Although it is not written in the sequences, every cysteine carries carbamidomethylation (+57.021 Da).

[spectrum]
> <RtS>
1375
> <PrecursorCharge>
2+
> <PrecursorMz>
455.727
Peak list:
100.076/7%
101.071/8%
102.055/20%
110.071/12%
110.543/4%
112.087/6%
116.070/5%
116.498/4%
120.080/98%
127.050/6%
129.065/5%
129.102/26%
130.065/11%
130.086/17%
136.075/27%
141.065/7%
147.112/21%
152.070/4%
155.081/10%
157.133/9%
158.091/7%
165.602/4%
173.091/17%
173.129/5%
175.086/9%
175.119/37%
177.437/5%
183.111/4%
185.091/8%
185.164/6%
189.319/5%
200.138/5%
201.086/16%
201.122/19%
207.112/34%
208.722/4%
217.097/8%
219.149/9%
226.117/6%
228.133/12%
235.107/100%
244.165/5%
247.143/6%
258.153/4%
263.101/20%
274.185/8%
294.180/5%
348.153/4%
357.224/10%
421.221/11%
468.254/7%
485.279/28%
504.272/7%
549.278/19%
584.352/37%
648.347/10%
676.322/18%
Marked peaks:
* 175.119 = y1 +R
* 421.221 = y3 +VM(+15.99)
* 549.278 = y4 +Q
* 648.347 = y5 +V
* 263.101 = b2 +DF
* 158.091 = y1-17
* 258.153 = y2-64
* 357.224 = y3-64
* 485.279 = y4-64
* 584.352 = y5-64
* 235.107 = a2
* 101.071 = Imm-Q
* 112.087 = Imm-R-17
* 120.080 = Imm-F
Potential peptides:
#1 DFVQVM(+15.99)R, 60%

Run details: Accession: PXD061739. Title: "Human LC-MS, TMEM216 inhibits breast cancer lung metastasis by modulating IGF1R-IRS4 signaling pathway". The sample was sourced from Homo sapiens. Anti-Flag affinity purification from Flag-TMEM216 293FT cell extracts, SDS-PAGE with Coomassie staining, band excision, trypsin digestion, nanoLC-MS/MS on Q Exactive, MASCOT search. The sample: strain: 293FT; material: cells; genotype: Flag-TMEM216 expression; treatment: Flag pull-down, bait TMEM216; extract: anti-Flag affinity eluate, SDS-PAGE gel band. The sample was digested using trypsin. Acquired on Q Exactive with HCD.